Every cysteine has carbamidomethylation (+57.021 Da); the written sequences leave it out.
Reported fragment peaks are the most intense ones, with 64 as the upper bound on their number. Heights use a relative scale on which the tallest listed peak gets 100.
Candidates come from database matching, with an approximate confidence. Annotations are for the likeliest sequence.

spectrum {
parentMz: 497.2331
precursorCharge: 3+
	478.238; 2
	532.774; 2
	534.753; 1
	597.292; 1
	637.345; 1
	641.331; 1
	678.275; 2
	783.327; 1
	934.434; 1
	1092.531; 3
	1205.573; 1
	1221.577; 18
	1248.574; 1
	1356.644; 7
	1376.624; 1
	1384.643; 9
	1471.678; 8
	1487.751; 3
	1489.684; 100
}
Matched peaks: 783.327 y6, 534.753 y8^2+ +AK(+86.04), 1205.573 y9 +H, 478.238 b7^2+, 1092.531 b8 +H, 1221.577 b9 +E, 1384.643 b10 +Y, 1356.644 a10, 1489.684 p
Ranking:
1. HFHAK(+86.04)FTHEYS (prob. 0.85)
2. other (prob. 0.15)
Theoretical neutral mass: 1488.6786 Da | Mass error: -0.8 ppm | Measured neutral mass: 1488.677 Da

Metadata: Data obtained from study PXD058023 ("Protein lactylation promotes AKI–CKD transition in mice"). Species of origin: Mus musculus. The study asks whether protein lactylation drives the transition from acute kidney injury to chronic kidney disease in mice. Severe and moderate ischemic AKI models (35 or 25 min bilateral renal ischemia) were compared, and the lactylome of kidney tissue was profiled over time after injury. Sample conditions: material: kidney. Proteolytic enzyme: trypsin. The mass spectrometer was timsTOF Pro. Fragment m/z values are singly charged equivalents where a charge could be assigned, and as recorded otherwise.